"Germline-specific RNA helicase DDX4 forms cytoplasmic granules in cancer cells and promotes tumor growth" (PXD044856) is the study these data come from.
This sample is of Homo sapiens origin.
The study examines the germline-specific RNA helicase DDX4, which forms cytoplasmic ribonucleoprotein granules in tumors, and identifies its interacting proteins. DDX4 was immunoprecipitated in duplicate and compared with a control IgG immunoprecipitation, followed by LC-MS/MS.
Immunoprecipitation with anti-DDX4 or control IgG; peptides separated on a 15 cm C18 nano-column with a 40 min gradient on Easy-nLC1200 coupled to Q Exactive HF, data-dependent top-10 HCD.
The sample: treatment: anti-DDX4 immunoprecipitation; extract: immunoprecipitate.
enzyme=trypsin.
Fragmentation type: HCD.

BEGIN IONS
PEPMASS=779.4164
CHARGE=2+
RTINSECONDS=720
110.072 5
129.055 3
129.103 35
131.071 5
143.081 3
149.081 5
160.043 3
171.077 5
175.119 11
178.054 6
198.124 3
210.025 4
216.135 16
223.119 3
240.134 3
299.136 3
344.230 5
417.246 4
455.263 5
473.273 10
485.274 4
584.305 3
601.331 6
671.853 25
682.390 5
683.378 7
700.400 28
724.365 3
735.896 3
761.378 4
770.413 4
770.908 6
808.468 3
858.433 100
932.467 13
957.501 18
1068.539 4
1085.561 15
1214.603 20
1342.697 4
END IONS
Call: SKKEQVPSGAELER
Probability: 99%
Elemental formula: C65H112N20O24 | Mass error: +1.5 ppm | Matched intensity: 75% | Bonds covered: 9 of 13 | Protein match: LIM domain only protein 7 (LMO7, Q8WWI1) | Residues: 1454-1467 | Protein's organism: Homo sapiens | Measured neutral mass: 1556.818 Da | Residues the ladder does not order: S8-E11, L12-E13
What each peak is: 175.119 [y(1)], 417.246 [y(3)], 761.378 [y(7)], 858.433 [y(8)], 957.501 [y(9)], 1085.561 [y(10)], 1214.603 [y(11)], 1342.697 [y(12)], 671.853 [y(12)^2], 735.896 [y(13)^2], 216.135 [b(2)], 344.230 [b(3)], 473.273 [b(4)], 601.331 [b(5)], 700.400 [b(6)], 1068.539 [y(10)-NH3], 198.124 [b(2)-H2O], 455.263 [b(4)-H2O], 584.305 [b(5)-NH3], 682.390 [b(6)-H2O], 683.378 [b(6)-NH3], 770.413 [parent-H2O^2], 770.908 [parent-NH3^2], 485.274 [int(KEQV)]